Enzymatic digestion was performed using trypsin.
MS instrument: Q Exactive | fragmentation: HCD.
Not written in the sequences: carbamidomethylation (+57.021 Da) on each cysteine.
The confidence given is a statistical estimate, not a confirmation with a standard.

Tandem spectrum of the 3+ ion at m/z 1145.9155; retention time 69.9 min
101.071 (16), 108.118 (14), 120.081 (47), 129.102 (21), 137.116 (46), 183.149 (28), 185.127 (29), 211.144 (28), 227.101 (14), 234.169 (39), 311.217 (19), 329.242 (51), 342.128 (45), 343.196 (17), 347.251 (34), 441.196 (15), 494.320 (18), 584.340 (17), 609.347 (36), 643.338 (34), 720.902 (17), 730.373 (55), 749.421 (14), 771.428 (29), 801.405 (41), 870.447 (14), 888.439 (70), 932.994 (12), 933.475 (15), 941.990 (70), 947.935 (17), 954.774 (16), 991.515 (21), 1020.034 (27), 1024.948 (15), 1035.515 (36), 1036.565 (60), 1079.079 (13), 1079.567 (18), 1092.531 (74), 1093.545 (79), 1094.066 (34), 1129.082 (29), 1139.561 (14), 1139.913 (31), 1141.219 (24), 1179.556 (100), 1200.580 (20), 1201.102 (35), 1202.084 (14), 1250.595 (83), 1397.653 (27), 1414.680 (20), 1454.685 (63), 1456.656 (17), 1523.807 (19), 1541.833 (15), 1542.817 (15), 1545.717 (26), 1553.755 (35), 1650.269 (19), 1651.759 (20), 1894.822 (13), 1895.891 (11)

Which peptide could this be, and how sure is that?
K[+8.0142]PIFDNFR[+10.0083]PPPLTPEDVGFASGFSASGTAASAR[+10.0083]
Estimated confidence: 0.99
Competing matches: none

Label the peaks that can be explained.
m/z 120.08: Imm-F
m/z 183.15: int. PI-CO
m/z 185.13: y1
m/z 211.14: int. PI
m/z 227.10: int. PE
m/z 234.17: b2
m/z 329.24: b3-H2O
m/z 342.13: int. PED
m/z 343.20: y3
m/z 347.25: b3
m/z 441.20: int. PEDV
m/z 494.32: b4
m/z 609.35: b5
m/z 643.34: y7
m/z 720.90: b12++
m/z 730.37: y8
m/z 771.43: b13++
m/z 801.41: y9
m/z 870.45: b7
m/z 888.44: y10
m/z 932.99: b16-H2O++
m/z 933.48: b16-NH3++
m/z 941.99: b16++
m/z 947.94: y20++
m/z 991.52: b17++
m/z 1020.03: b18++
m/z 1035.52: y11
m/z 1036.57: b8
m/z 1092.53: y12
m/z 1129.08: b20++
m/z 1139.91: p-H2O+++
m/z 1179.56: y13
m/z 1200.58: y25++
m/z 1201.10: b22++
m/z 1250.60: y14
m/z 1397.65: y15
m/z 1454.69: y16
m/z 1541.83: b13
m/z 1553.76: y17
m/z 1651.76: y18-NH3